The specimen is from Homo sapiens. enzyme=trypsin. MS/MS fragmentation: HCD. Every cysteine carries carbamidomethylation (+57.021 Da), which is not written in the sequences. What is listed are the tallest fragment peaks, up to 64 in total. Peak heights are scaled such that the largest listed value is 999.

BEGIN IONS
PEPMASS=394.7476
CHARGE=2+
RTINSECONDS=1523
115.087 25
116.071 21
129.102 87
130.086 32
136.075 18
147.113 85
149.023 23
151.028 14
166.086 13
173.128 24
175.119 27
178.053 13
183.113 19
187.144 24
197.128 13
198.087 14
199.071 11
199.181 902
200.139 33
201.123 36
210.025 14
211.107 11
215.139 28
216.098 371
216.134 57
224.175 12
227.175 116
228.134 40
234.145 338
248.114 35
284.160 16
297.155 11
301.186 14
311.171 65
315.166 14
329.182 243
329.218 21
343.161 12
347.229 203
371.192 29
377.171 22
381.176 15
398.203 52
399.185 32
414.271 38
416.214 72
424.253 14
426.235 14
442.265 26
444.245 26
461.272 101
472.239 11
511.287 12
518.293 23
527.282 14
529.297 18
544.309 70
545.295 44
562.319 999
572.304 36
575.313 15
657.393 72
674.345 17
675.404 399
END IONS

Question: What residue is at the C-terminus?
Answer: K (lysine).

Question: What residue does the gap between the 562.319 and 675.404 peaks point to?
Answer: The residue matching the gap of 113.085 is leucine or isoleucine (L/I), residue mass 113.084.

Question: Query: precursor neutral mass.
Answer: 787.481 Da [(m/z − 1.00728) × 2].

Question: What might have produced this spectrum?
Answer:
#1 IITNLSK, 0.99

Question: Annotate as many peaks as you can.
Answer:
y1-H2O 129.102
y1-NH3 130.086
y1 147.113
int LS-CO 173.128
int LS-H2O 183.113
int IT-CO 187.144
int IT-H2O 197.128
int TN-H2O 198.087
a2 199.181
int NL-CO 200.139
int LS 201.123
int IT 215.139
int TN 216.098
y2-H2O 216.134
b2 227.175
int NL 228.134
y2 234.145
int NLS-H2O 297.155
int ITN-H2O 311.171
int NLS 315.166
int ITN 329.182
y3-H2O 329.218
y3 347.229
a4 414.271
int TNLS 416.214
b4-H2O 424.253
b4 442.265
y4-NH3 444.245
y4 461.272
y5-H2O 544.309
y5-NH3 545.295
y5 562.319
y6-H2O 657.393
y6 675.404

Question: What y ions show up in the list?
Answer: y1, y2, y3, y4, y5 and y6.

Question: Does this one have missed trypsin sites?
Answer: Count: 0.